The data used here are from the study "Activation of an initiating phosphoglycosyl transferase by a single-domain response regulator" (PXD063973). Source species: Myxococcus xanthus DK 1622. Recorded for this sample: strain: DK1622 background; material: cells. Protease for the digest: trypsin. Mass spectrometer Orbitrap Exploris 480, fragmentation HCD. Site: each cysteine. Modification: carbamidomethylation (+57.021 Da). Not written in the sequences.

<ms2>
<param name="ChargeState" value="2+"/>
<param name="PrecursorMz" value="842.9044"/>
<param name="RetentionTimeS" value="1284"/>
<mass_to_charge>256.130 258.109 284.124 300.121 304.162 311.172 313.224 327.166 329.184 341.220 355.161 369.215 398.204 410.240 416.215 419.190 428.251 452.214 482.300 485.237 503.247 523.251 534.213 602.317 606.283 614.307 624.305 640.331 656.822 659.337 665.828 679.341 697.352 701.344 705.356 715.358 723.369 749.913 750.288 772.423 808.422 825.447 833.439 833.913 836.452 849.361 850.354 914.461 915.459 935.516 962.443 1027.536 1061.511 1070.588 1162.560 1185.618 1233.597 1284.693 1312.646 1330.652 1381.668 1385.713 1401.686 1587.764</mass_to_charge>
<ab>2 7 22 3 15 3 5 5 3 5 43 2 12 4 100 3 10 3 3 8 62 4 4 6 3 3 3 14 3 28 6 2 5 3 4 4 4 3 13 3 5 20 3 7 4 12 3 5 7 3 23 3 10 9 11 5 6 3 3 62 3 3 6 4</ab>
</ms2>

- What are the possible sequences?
    PGEAPATVLVTDDDER (confidence 0.99)

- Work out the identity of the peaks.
  304.162	y2 +ER
419.190	y3 +D
534.213	y4 +D
750.288	y6 +TD
849.361	y7 +V
962.443	y8 +L
1061.511	y9 +V
1162.560	y10 +T
1233.597	y11 +A
1330.652	y12 +P
665.828	y12++
1401.686	y13 +A
701.344	y13++
1587.764	y15 +GE
284.124	b3 +PGE
355.161	b4 +A
452.214	b5 +P
523.251	b6 +A
624.305	b7 +T
723.369	b8 +V
836.452	b9 +L
935.516	b10 +V
1312.646	y12-H2O
656.822	y12-H2O++
606.283	b7-H2O
705.356	b8-H2O
256.130	a3
327.166	a4
258.109	internal-GEA
369.215	internal-PATV
482.300	internal-PATVL

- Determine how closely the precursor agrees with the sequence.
  Against the calculated m/z of 842.9049, the error is -0.5 ppm.

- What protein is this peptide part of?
  DNA-binding response regulator, Fis family (MXAN_6224, Q1CZ18), residues 3 to 18.